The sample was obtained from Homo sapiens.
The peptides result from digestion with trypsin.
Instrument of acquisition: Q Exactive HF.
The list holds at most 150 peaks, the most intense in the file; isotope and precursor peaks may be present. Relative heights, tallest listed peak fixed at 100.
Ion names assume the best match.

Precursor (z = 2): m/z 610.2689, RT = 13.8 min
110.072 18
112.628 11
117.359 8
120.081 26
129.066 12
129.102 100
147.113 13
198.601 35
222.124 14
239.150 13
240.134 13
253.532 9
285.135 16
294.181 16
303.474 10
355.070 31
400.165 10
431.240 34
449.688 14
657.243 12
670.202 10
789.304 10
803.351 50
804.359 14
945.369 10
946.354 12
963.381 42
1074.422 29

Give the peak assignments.
129.102 y1-H2O
803.351 y6
963.381 y7
431.240 y3
1074.422 y8-NH3
120.081 immonium F
110.072 immonium H
285.135 int(HF)
294.181 y2
804.359 y6 M+1
239.150 b2-H2O
240.134 b2-NH3
147.113 y1
657.243 b5-NH3
946.354 y7-NH3
400.165 b3-NH3
789.304 b6
945.369 y7-H2O

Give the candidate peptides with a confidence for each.
KQC[+57.0215]PC[+57.0215]DHFK, 0.99

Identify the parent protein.
C-X-C motif chemokine 17 (CXCL17, Q6UXB2), residues 73 to 81.

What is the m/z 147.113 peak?
m/z 147.113 is due to y1, that is, the last residue (K), charge 1+.

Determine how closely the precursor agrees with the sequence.
Using the theoretical m/z of 610.2710, one obtains an error of -3.4 ppm.